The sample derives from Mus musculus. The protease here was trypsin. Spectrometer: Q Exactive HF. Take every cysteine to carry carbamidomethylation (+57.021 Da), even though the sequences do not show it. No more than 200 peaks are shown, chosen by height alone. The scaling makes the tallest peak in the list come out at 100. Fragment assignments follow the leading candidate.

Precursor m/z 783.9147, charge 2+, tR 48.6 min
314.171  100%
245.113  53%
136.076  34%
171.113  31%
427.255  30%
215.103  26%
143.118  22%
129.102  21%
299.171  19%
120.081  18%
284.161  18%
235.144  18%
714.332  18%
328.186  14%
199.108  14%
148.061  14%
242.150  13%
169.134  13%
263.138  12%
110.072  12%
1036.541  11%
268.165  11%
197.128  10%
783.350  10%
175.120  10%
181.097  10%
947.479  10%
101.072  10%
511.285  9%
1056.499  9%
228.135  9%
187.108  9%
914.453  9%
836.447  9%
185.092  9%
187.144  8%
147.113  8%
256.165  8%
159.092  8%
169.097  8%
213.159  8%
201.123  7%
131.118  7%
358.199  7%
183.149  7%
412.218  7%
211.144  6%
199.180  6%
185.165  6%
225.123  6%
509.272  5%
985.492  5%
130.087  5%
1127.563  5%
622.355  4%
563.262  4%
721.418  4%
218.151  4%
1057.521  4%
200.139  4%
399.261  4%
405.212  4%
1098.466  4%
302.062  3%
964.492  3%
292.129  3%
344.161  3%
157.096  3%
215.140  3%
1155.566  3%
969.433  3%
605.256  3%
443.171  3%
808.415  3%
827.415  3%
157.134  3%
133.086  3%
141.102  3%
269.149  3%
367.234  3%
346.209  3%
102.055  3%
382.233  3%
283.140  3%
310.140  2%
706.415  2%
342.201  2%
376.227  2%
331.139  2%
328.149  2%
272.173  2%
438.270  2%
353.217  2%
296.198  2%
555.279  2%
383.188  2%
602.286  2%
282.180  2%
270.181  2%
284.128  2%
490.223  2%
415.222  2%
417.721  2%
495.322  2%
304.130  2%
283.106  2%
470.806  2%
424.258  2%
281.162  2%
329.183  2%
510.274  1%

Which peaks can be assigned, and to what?
101.072 = imm. Q, 129.102 = y1-H2O, 130.087 = y1-NH3, 136.076 = imm. Y, 143.118 = a2, 147.113 = y1, 171.113 = b2, 200.139 = y2-H2O, 201.123 = y2-NH3, 218.151 = y2, 242.150 = b3, 282.180 = internal LAP, 328.186 = internal DVL, 329.183 = y3-NH3, 346.209 = y3, 405.212 = internal LYQ, 509.272 = y4, 510.274 = y4 13C, 555.279 = y9-H2O^2, 605.256 = internal PTYQD, 622.355 = y5, 714.332 = b7-NH3, 721.418 = y6, 836.447 = y7, 947.479 = y8-NH3, 964.492 = y8, 1127.563 = y9

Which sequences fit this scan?
GLAPTYQDVLYQAK 0.99

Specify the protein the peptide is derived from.
Ras GTPase-activating-like protein IQGAP1 (Iqgap1, Q9JKF1), residues 253 to 266; it is shared, with other genes numbering 1.

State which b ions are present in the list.
b2 and b3.

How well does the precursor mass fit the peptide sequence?
The error is +3.8 ppm, given a calculated m/z of 783.9118.